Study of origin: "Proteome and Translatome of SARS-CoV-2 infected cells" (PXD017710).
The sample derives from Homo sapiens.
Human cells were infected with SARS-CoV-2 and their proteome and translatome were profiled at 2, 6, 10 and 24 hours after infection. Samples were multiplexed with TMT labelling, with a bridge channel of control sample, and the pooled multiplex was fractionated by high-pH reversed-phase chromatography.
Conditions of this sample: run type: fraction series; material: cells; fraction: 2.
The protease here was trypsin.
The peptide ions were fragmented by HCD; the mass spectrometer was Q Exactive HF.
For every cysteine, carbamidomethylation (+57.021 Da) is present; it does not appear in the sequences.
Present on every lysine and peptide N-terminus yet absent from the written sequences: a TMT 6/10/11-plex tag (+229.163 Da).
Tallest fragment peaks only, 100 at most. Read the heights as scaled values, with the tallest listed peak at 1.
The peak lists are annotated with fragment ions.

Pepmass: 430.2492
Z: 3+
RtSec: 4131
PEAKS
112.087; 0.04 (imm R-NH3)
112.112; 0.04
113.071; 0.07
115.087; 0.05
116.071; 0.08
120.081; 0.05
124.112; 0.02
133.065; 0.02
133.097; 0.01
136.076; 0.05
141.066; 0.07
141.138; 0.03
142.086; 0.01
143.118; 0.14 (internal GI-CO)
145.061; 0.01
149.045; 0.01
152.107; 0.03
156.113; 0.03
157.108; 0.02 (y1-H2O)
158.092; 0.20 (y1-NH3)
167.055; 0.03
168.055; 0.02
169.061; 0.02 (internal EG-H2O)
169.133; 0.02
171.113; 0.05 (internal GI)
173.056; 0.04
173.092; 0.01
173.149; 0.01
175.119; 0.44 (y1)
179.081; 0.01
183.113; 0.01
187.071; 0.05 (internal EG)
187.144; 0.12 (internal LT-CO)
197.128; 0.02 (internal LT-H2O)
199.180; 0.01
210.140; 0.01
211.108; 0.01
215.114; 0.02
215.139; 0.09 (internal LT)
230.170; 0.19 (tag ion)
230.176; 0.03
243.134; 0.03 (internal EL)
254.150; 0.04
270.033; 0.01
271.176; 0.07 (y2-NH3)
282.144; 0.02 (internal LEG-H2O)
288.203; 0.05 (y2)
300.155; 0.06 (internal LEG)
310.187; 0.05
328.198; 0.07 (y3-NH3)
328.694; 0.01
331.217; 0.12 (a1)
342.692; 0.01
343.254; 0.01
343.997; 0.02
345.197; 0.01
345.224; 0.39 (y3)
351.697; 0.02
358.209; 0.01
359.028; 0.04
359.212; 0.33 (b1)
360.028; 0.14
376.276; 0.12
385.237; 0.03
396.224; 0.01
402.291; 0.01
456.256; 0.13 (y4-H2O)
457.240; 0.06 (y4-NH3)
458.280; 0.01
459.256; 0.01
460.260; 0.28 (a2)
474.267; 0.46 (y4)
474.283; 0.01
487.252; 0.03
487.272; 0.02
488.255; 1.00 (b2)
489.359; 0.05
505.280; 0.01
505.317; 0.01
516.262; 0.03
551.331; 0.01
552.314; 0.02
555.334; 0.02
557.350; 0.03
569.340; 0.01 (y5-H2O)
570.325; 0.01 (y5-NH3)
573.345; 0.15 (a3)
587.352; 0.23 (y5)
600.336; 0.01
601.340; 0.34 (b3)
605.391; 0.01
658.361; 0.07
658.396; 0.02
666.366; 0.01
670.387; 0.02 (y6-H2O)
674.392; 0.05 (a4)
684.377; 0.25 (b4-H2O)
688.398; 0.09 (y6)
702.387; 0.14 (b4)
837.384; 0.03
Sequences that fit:
1. EELTLEGIR (prob. 99%)
Modified residues: only the fixed ones | Matched intensity: 76% | Bond coverage: 8 of 8 | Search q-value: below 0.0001 | Species: Homo sapiens | Neutral mass: 1287.726 Da